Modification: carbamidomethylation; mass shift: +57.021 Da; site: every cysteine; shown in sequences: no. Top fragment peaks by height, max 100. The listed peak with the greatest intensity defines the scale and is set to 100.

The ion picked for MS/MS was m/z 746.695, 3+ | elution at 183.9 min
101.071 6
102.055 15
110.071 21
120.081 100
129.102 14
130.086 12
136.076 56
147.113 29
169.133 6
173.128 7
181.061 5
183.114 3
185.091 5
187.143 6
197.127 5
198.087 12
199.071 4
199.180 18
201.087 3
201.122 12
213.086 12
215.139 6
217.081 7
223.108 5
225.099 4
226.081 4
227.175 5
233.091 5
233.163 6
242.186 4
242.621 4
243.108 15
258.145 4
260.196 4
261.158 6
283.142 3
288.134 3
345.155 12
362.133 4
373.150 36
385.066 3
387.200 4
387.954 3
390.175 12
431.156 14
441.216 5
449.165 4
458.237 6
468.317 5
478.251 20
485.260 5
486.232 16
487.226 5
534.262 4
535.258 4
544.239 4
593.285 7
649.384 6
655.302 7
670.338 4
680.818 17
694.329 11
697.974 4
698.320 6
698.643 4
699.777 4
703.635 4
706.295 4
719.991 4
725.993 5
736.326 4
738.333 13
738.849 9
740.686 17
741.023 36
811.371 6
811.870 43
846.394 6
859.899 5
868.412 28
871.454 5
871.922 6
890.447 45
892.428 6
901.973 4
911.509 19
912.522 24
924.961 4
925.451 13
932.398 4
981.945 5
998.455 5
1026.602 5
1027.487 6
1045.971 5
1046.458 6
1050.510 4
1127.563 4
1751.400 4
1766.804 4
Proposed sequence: QNFLLFDMTTHPVTN[Deamidated]TTEK [near certain]
Backbone bonds with an ion: 12 of 18; Source protein: Golgi phosphoprotein 3-like (GOLPH3L, Q9H4A5); Location: 178-196; Precursor neutral mass: 2237.063 Da; Order taken from the database: Q1-N2, M8-T10, P12-V13, T16-E18
Fragment matches:
147.11 y1
478.25 y4
593.29 y5
694.33 y6
890.45 y8
1027.49 y9
680.82 y12++
738.33 y13++
811.87 y14++
868.41 y15++
924.96 y16++
243.11 b2
390.18 b3
129.10 y1-H2O
130.09 y1-NH3
258.15 y2-H2O
288.13 y5-H2O++
859.90 y15-NH3++
225.10 b2-H2O
226.08 b2-NH3
373.15 b3-NH3
485.26 b4-H2O
486.23 b4-NH3
871.92 b15-H2O++
101.07 a1
740.69 parent-H2O+++
741.02 parent-NH3+++
169.13 internal PV-CO
173.13 internal VT-CO
183.11 internal VT-H2O
197.13 internal PV
199.07 internal TN[Deamidated]-H2O
199.18 internal LL-CO
201.12 internal VT
217.08 internal TN[Deamidated]
227.18 internal LL
233.16 internal FL-CO
261.16 internal FL
102.06 immonium E
110.07 immonium H
120.08 immonium F

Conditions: Taxonomy: Homo sapiens. Sample details: material: colorectal tissue, microdissected cells (FFPE); clinical group: normal mucosa. The enzyme used for digestion was trypsin. The spectra were recorded with HCD fragmentation.